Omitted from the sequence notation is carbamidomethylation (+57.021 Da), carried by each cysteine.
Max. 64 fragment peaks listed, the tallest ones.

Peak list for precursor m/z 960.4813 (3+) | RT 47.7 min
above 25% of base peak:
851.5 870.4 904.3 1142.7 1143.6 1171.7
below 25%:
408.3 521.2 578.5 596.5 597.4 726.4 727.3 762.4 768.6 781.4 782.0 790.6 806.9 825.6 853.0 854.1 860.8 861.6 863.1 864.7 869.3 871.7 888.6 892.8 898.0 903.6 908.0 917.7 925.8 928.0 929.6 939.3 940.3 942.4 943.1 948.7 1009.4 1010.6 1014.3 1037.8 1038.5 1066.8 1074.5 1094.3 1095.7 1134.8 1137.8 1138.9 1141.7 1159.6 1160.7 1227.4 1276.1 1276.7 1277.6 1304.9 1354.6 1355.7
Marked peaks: 578.5: b7-H2O, 596.5: b7, 726.4: y16²⁺, 762.4: y26³⁺, 851.5: y29³⁺, 860.8: y19²⁺, 870.4: y30³⁺, 1009.4: y11 or y23²⁺, 1094.3: y25²⁺, 1142.7: y26²⁺, 1159.6: b14, 1160.7: b14 13C
Proposed peptide: GLTGPIGPP[+15.9949]GPAGAPGDKGEAGPSGPP[+15.9949]GPTGAR (prob. 30%); else anything else (prob. 70%)

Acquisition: The specimen is from Mus musculus. Conditions of this sample: strain: C57BL/6J; material: soleus muscle; treatment: hypergravity. Proteins were proteolysed with trypsin. MS instrument: LTQ Orbitrap Elite. The fragment scans are low resolution (about ±0.5 m/z).